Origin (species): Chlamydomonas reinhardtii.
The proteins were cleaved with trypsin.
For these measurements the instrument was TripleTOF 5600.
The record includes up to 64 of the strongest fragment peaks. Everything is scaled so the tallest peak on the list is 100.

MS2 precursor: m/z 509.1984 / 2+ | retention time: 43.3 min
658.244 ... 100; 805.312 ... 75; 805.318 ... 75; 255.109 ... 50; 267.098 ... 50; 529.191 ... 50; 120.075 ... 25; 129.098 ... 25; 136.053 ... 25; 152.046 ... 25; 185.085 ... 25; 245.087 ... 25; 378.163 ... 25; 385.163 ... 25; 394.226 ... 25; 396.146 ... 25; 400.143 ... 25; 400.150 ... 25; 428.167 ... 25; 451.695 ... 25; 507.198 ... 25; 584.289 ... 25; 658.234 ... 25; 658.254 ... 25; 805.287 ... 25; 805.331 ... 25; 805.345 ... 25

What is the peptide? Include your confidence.
DPFEEHED - 99%

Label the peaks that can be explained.
400.143  y3
529.191  y4
658.234  y5
805.312  y6

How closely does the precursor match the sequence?
With a calculated m/z of 509.1934, the error comes to +9.7 ppm.

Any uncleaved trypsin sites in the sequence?
The peptide contains none.

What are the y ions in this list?
y3, y4, y5 and y6.

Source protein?
Protein PsbN (psbN, Q06480), residues 37 to 44.